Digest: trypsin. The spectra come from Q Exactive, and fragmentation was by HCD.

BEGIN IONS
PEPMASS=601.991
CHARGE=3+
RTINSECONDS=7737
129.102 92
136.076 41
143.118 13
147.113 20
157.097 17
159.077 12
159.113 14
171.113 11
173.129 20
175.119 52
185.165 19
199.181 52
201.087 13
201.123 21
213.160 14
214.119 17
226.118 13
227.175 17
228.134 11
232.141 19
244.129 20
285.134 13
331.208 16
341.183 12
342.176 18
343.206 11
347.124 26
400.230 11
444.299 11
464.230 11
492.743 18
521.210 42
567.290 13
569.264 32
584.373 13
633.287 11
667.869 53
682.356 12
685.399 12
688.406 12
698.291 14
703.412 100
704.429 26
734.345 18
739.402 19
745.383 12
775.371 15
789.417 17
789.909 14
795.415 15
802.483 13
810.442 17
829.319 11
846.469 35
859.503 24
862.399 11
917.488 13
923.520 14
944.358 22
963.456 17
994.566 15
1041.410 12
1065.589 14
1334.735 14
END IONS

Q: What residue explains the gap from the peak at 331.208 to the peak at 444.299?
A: A gap of 113.091 fits leucine or isoleucine (L/I), residue mass 113.084.

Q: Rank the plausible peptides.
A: [+57.0215]-VGQSGTLSGTGVTGTLVGR - 0.90

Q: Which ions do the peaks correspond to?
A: {"129.102": "a_1", "157.097": "b_1", "175.119": "y_1", "214.119": "b_2", "232.141": "y_2", "331.208": "y_3", "342.176": "b_3", "343.206": "y_7-H2O 2+", "444.299": "y_4", "569.264": "b_6-H2O", "682.356": "b_7-H2O", "685.399": "y_7-H2O", "703.412": "y_7", "802.483": "y_8", "859.503": "y_9"}

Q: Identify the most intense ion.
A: The annotation at m/z 703.412 is y_7, which stands for the last 7 residues (TGTLVGR), charge 1+.

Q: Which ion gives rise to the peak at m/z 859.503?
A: Peak m/z 859.503 -> y_9: the last 9 residues (GVTGTLVGR), charge 1+.

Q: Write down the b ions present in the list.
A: b1, b2 and b3.

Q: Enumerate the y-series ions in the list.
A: y1, y2, y3, y4, y7, y8 and y9.